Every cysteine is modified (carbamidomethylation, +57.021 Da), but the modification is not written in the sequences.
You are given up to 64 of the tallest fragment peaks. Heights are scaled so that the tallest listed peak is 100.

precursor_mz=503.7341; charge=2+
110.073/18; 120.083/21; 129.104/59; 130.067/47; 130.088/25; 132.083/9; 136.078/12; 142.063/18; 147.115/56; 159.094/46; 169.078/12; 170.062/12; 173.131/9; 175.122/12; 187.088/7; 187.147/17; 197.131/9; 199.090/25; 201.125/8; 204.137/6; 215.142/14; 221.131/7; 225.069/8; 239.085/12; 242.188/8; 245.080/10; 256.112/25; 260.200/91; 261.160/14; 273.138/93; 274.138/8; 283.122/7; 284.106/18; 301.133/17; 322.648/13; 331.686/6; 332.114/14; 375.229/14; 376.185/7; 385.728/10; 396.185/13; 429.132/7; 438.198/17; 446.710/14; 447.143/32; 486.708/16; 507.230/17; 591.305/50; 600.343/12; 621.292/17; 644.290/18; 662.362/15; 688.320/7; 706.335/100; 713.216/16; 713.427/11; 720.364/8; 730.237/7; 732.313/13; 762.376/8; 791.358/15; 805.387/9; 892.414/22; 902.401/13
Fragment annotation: 147.115: y1 +K, 260.200: y2 +I, 375.229: y3 +D, 591.305: y5 +SE, 706.335: y6 +D, 892.414: y7 +W, 446.710: y7²⁺, 301.133: b2 +NW, 129.104: y1-H2O, 130.088: y1-NH3, 242.188: y2-H2O, 688.320: y6-H2O, 438.198: y7-NH3²⁺, 283.122: b2-H2O, 284.106: b2-NH3, 730.237: b6-NH3, 273.138: a2, 245.080: int(ED), 332.114: int(DSE), 447.143: int(DSED), 159.094: immonium W
Peptide: NWDSEDIK (firm, 99%)
Monoisotopic mass: 1005.4403 Da
From protein: Daptomycin-sensing surface protein LiaX (liaX, A0AAW9JQL8)
Species: Carnobacterium maltaromaticum
Observed mass: 1005.454 Da
Order not shown by the fragments: S4-E5

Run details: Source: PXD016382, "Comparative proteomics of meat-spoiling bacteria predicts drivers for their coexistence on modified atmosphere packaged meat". Sample conditions: material: bacterial cells; medium: meat simulation medium; time: exponential growth phase. The proteins had been digested by trypsin. The mass spectrometer used was Q Exactive HF-X, with HCD as the fragmentation method.